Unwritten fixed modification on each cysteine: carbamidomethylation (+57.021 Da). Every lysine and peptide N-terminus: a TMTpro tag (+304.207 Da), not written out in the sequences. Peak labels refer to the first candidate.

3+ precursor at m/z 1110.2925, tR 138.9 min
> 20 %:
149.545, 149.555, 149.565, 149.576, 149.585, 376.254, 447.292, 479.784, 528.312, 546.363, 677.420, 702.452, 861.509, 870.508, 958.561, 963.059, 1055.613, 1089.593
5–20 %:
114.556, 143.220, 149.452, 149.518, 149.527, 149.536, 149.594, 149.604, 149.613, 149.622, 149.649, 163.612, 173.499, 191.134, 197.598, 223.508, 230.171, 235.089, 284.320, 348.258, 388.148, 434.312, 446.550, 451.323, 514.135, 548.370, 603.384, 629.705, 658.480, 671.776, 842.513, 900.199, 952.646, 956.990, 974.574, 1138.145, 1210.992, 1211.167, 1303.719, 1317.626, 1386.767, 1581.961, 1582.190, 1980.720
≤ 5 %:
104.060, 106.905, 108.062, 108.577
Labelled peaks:
y1 +K	451.323
y3 +PE	677.420
y5 +PS	861.509
y6 +P	958.561
y6^2	479.784
y7 +P	1055.613
y7^2	528.312
y12^2	963.059
b1 +A	376.254
b2 +A	447.292
b3 +V	546.363
b4 +G	603.384
b5 +V	702.452
b8 +TGN	974.574
b9 +D	1089.593
b11 +IT	1303.719
b7-H2O	842.513
b12-H2O	1386.767
a1	348.258
internal TGND	388.148
internal PPNKE	870.508
Peptide call: AAVGVTGNDITTPPNKEPPPSPEK - 99%
Elemental formula: C129[13C]21H245N31[15N]6O46 | Intensity explained: 52% | Bond coverage: 14 of 23 | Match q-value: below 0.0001 | From protein: Microtubule-associated protein 4 (Map4, P27546) | Neutral mass: 3327.856 Da | Order taken from the database: T6-N8, I10-T11, P13-E17, P20-S21, P22-E23

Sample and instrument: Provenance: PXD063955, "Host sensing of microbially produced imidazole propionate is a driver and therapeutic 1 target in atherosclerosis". Species: Mus musculus. Digestion protease: trypsin. Instrument: Orbitrap Fusion, HCD.